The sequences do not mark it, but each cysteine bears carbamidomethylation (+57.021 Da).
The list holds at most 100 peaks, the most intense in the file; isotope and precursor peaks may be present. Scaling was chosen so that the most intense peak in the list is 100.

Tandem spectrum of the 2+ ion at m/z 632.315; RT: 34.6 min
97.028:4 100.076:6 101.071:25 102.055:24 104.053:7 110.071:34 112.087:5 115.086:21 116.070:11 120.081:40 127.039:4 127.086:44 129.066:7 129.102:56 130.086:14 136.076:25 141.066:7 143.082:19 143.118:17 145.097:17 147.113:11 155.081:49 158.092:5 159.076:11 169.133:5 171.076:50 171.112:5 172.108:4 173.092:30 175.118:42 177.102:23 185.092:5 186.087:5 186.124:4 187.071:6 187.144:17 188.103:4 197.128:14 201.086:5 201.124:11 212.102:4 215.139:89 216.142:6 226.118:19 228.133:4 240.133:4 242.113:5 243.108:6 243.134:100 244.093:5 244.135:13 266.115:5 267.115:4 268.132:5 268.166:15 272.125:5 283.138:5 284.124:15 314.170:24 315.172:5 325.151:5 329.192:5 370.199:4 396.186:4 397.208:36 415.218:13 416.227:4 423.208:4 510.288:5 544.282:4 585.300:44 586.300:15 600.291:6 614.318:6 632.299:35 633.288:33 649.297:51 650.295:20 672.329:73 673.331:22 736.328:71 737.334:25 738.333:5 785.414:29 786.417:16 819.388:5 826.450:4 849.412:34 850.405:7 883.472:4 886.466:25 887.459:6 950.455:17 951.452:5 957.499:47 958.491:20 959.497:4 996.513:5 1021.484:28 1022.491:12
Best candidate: LEATISPETM[Oxidation]R (firm, 99%)
Molecular formula: C52H90N14O20S
Matched intensity: 49%
Bonds covered: 6 of 10
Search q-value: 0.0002
Protein match: Versican core protein (VCAN, P13611)
Precursor neutral mass: 1262.615 Da
Interpreted peaks: y(1) 175.118, y(5) 649.297, y(5)(2+) 325.151, y(6) 736.328, y(7) 849.412, y(8) 950.455, b(2) 243.134, b(3) 314.170, b(4) 415.218, y(1)-17 158.092, y(5)-64 585.300, y(6)-64 672.329, y(7)-64 785.414, y(8)-64 886.466, y(9)-64 957.499, b(4)-18 397.208, b(5)-18 510.288, a(2) 215.139, immonium E 102.055, immonium M 104.053, immonium R-17 112.087, a(2) isotope 216.142, b(2) isotope 244.135, b(3) isotope 315.172, y(5)-64 isotope 586.300, y(5) isotope 650.295, y(6)-64 isotope 673.331, y(6) isotope 737.334, y(6) 2nd isotope 738.333, y(7)-64 isotope 786.417, y(8) isotope 951.452

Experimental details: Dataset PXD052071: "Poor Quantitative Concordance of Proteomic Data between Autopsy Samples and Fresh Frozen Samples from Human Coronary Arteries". The material is from Homo sapiens. Sample conditions: material: left anterior descending coronary artery, proximal segment. The proteins were cleaved with trypsin. Precursors were fragmented using HCD; instrument: Q Exactive HF.